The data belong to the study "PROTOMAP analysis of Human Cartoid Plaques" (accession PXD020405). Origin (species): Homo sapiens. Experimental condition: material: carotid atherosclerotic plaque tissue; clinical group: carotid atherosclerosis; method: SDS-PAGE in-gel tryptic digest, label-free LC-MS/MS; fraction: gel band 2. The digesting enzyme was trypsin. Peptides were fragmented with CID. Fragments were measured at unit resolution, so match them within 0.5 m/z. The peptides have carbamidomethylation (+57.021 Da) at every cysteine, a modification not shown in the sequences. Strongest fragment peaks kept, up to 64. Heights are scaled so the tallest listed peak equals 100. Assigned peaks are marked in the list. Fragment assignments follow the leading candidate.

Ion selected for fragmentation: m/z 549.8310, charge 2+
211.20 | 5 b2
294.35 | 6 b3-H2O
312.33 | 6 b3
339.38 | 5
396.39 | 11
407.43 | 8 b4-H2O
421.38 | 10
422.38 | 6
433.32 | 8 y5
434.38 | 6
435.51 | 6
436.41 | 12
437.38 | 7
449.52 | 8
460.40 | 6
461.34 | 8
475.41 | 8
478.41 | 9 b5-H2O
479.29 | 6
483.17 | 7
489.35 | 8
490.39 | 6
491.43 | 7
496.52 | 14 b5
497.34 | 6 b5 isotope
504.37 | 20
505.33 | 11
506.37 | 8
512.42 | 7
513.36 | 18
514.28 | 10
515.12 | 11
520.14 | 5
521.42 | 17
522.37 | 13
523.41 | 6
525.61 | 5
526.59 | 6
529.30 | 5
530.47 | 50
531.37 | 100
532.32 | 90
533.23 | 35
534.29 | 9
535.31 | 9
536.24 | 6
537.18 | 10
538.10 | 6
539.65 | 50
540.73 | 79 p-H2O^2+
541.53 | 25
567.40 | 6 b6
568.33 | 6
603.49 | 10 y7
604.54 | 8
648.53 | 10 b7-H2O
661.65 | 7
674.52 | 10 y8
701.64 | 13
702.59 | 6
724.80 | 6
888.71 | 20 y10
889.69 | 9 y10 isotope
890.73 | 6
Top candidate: PLTLAAVGAASK, 99%
Modifications: none; Chemical formula: C49H87N13O15; Matched intensity: 22%; Taxon: Homo sapiens; Peptide ends: one end was not made by the enzyme